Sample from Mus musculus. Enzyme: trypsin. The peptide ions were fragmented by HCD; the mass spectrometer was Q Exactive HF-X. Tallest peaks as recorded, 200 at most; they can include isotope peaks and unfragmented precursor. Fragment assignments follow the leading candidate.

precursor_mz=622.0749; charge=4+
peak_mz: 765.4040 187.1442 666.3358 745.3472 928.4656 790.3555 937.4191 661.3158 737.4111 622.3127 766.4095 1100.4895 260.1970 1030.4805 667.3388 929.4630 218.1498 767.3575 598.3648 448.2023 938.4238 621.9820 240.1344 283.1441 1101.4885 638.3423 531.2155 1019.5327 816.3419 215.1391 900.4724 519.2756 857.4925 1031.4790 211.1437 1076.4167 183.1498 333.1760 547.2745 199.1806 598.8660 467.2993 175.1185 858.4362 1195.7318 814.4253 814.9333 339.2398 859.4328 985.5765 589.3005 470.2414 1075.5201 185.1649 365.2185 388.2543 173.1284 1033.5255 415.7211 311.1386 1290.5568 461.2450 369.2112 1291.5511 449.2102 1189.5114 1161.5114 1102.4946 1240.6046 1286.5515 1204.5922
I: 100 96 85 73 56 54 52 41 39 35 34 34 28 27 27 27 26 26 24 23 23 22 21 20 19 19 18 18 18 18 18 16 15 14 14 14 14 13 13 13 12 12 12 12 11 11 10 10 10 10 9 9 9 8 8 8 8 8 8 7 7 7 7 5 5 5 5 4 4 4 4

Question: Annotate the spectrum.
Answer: 260.20 y2 +KI, 388.25 y3 +Q, 365.22 y6++ +PLM, 857.49 y8 +GA, 985.58 y9 +K, 1195.73 y11 +PL, 598.36 y11++, 814.43 y15++, 638.34 y18+++ +GDL, 215.14 b2 +TL, 745.35 b7, 858.44 b8 +L, 1030.48 b10 +GD, 1161.51 b11 +M, 1290.56 b12 +E, 187.14 a2, 339.24 PLK internal, 467.30 PLKGA internal, 470.24 PLMQ internal, 598.87 y11++ isotope, 814.93 y15++ isotope, 859.43 b8 isotope, 1031.48 b10 isotope, 1291.55 b12 isotope

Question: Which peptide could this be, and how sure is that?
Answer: TLDRSGDLGDMEPLKGAPLMQKI
Certainty: 99%
Not ruled out: nothing close